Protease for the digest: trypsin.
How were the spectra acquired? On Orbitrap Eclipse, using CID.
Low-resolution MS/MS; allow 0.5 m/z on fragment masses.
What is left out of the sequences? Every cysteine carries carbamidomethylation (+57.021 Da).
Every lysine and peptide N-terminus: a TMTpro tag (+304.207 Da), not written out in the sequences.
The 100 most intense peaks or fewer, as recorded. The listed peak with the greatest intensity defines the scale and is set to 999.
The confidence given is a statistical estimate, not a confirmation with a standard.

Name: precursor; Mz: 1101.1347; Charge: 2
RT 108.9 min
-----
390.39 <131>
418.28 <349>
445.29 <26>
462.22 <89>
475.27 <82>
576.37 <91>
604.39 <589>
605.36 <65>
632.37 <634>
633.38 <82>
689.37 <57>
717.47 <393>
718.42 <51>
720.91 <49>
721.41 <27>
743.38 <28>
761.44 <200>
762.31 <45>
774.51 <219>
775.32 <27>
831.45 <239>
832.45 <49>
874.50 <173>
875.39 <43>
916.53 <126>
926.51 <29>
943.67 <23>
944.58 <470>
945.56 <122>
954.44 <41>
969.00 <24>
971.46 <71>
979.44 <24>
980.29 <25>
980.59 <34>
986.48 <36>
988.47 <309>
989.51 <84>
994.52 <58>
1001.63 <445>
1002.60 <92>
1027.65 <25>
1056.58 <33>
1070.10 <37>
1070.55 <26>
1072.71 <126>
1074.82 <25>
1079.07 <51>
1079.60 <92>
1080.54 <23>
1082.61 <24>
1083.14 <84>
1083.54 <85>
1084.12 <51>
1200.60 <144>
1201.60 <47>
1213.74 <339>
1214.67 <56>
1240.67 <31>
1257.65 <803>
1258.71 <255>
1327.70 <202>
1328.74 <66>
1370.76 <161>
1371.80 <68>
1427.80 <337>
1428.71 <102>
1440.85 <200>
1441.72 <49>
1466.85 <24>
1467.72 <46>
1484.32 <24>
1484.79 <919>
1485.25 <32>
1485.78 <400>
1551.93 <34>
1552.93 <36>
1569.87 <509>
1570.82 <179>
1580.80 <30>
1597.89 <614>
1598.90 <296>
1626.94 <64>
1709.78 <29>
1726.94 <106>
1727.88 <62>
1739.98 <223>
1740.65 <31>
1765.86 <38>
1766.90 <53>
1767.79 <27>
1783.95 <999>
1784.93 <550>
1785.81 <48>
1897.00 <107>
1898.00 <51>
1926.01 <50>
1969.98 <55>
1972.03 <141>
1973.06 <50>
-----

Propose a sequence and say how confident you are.
IGELGGLGVLNLEGLWTR [99%]

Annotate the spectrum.
462.22 is y3, 632.37 is y5, 761.44 is y6, 874.50 is y7, 988.47 is y8, 1200.60 is y10, 1257.65 is y11, 1370.76 is y12, 1427.80 is y13, 1484.79 is y14, 1597.89 is y15, 1726.94 is y16, 1783.95 is y17, 418.28 is b1, 475.27 is b2, 604.39 is b3, 717.47 is b4, 774.51 is b5, 831.45 is b6, 944.58 is b7, 1001.63 is b8, 1213.74 is b10, 1327.70 is b11, 1440.85 is b12, 1569.87 is b13, 1626.94 is b14, 1739.98 is b15, 1926.01 is b16, 445.29 is y3-NH3, 743.38 is y6-H2O, 971.46 is y8-NH3, 1083.54 is y9-H2O, 1240.67 is y11-NH3, 1466.85 is y14-H2O, 1467.72 is y14-NH3, 1580.80 is y15-NH3, 1765.86 is y17-H2O, 1766.90 is y17-NH3, 926.51 is b7-H2O, 1082.61 is b9-H2O, 1551.93 is b13-H2O, 1552.93 is b13-NH3, 390.39 is a1, 576.37 is a3, 689.37 is a4, 916.53 is a7, 1072.71 is a9, 605.36 is b3 iso1, 633.38 is y5 iso1, 718.42 is b4 iso1, 762.31 is y6 iso1, 775.32 is b5 iso1, 832.45 is b6 iso1, 875.39 is y7 iso1, 945.56 is b7 iso1, 989.51 is y8 iso1, 1002.60 is b8 iso1, 1201.60 is y10 iso1, 1214.67 is b10 iso1, 1258.71 is y11 iso1, 1328.74 is b11 iso1, 1371.80 is y12 iso1, 1428.71 is y13 iso1, 1441.72 is b12 iso1, 1570.82 is b13 iso1, 1598.90 is y15 iso1, 1727.88 is y16 iso1, 1767.79 is y17-NH3 iso1, 1784.93 is y17 iso1

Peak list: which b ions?
b1, b2, b3, b4, b5, b6, b7, b8, b10, b11, b12, b13, b14, b15 and b16.

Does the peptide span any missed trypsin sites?
No missed cleavages.